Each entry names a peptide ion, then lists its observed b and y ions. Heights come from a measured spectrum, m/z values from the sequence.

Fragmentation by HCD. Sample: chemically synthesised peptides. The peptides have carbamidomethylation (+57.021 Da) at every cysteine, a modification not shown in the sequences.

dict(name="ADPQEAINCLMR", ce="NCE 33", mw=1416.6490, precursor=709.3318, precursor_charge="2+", mz_values=[175.119,187.071,284.124,306.159,403.704,412.183,419.243,541.225,567.773,579.274,612.262,616.300,693.317,725.346,806.401,877.438,1006.481,1134.539,1231.592], intensity_values=[28,3,2,8,1,3,4,6,2,14,5,41,45,2,36,71,100,26,9], label=["y(1)","b(2)","b(3)","y(2)","y(6)(2+)","b(4)","y(3)","b(5)","y(9)(2+)","y(4)","b(6)","y(10)(2+)","y(5)","b(7)","y(6)","y(7)","y(8)","y(9)","y(10)"])

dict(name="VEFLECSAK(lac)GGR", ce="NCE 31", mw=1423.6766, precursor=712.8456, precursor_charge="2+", mz_values=[175.119,229.118,232.140,289.162,324.177,376.187,489.271,489.278,560.315,568.768,618.313,625.790,647.347,807.378,1196.573], intensity_values=[18,100,4,42,2,57,18,18,11,1,2,3,33,1,2], label=["y(1)","b(2)","y(2)","y(3)","y(6)(2+)","b(3)","b(4)","y(4)","y(5)","b(9)(2+)","b(5)","b(11)(2+)","y(6)","y(7)","y(10)"])

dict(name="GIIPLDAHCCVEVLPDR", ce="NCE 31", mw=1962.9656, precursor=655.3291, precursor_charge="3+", mz_values=[171.113,175.119,194.103,284.197,290.146,381.250,387.199,414.235,489.247,500.283,574.265,599.351,642.795,678.313,728.394,735.827,789.394,792.369,817.457,827.462,840.895,897.437,987.493,1147.523,1284.582,1355.620,1470.646,1583.730], intensity_values=[34,32,1,12,2,1,31,5,3,15,7,20,11,7,17,17,1,17,1,5,100,9,6,15,5,1,2,1], label=["b(2)","y(1)","y(3)(2+)","b(3)","y(2)","b(4)","y(3)","y(7)(2+)","b(9)(2+)","y(4)","y(9)(2+)","y(5)","y(10)(2+)","y(11)(2+)","y(6)","y(12)(2+)","b(14)(2+)","y(13)(2+)","b(8)","y(7)","y(14)(2+)","y(15)(2+)","y(8)","y(9)","y(10)","y(11)","y(12)","y(13)"])

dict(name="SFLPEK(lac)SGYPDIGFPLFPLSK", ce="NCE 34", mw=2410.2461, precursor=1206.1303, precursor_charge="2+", mz_values=[234.145,235.108,444.282,591.350,801.487,1005.577], intensity_values=[38,41,100,17,57,19], label=["y(2)","b(2)","y(4)","y(5)","y(7)","y(9)"])

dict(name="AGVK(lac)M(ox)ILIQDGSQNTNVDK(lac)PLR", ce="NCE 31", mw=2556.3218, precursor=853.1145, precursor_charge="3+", mz_values=[129.066,175.119,228.134,288.203,344.689,350.703,385.256,401.231,428.250,457.773,507.783,575.286,585.372,607.826,628.833,688.370,700.399,758.374,772.393,799.467,801.454,913.510,914.538,935.487,1014.558,1042.597,1128.601,1135.570,1157.623,1214.645,1256.659,1343.691,1400.713,1429.736,1515.740], intensity_values=[5,36,25,7,1,1,100,5,13,1,1,31,52,3,1,42,75,2,1,26,46,45,48,1,32,7,44,1,2,1,9,4,7,1,11], label=["b(2)","y(1)","b(3)","y(2)","b(6)(2+)","y(5)(2+)","y(3)","b(7)(2+)","b(4)","b(8)(2+)","y(8)(2+)","b(5)","y(4)","b(11)(2+)","y(10)(2+)","b(6)","y(5)","y(13)(2+)","b(14)(2+)","y(6)","b(7)","y(7)","b(8)","y(16)(2+)","y(8)","b(9)","y(9)","b(20)(2+)","b(10)","b(11)","y(10)","y(11)","y(12)","b(13)","y(13)"])

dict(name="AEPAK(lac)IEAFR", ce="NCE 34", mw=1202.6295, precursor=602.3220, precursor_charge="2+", mz_values=[175.119,201.087,298.140,322.187,369.177,393.224,418.237,453.756,502.282,522.267,569.293,635.351,682.377,835.467,906.504,1003.557], intensity_values=[12,18,3,5,1,17,6,3,100,36,2,65,3,63,64,94], label=["y(1)","b(2)","b(3)","y(2)","b(4)","y(3)","y(6)(2+)","y(7)(2+)","y(8)(2+)","y(4)","b(5)","y(5)","b(6)","y(6)","y(7)","y(8)"])